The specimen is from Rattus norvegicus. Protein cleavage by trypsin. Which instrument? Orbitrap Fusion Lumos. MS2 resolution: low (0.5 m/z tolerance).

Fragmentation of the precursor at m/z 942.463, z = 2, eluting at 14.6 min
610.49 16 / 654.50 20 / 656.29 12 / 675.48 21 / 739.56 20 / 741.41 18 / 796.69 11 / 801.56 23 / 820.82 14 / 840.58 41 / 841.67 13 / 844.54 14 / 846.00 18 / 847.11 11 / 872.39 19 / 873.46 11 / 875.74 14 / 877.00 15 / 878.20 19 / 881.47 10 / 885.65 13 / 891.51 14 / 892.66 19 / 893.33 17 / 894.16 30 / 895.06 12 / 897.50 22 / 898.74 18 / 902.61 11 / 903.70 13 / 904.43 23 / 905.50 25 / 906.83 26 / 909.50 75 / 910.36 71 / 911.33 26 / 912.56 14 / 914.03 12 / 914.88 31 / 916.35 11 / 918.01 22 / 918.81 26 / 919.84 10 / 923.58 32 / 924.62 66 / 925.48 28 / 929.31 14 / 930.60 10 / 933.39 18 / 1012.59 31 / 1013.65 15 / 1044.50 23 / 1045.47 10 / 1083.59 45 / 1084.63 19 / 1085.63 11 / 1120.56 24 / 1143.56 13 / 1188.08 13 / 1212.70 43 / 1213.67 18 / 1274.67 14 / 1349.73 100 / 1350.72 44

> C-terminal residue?
R, arginine.

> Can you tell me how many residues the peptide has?
Number of residues: 18.

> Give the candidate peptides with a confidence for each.
* SGVYKHEAGDVMGGHAIR (prob. 0.99)

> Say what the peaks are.
610.49 y6, 654.50 b6-H2O, 675.48 y13^2+, 739.56 y14^2+, 741.41 y7, 801.56 b7, 840.58 y8, 841.67 y8 isotope, 844.54 a8, 872.39 b8, 873.46 b8 isotope, 1012.59 y10, 1013.65 y10 isotope, 1044.50 b10, 1045.47 b10 isotope, 1083.59 y11, 1084.63 y11 isotope, 1143.56 b11, 1212.70 y12, 1213.67 y12 isotope, 1274.67 b12, 1349.73 y13, 1350.72 y13 isotope

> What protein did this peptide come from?
Cathepsin B (Ctsb, P00787), residues 264 to 281.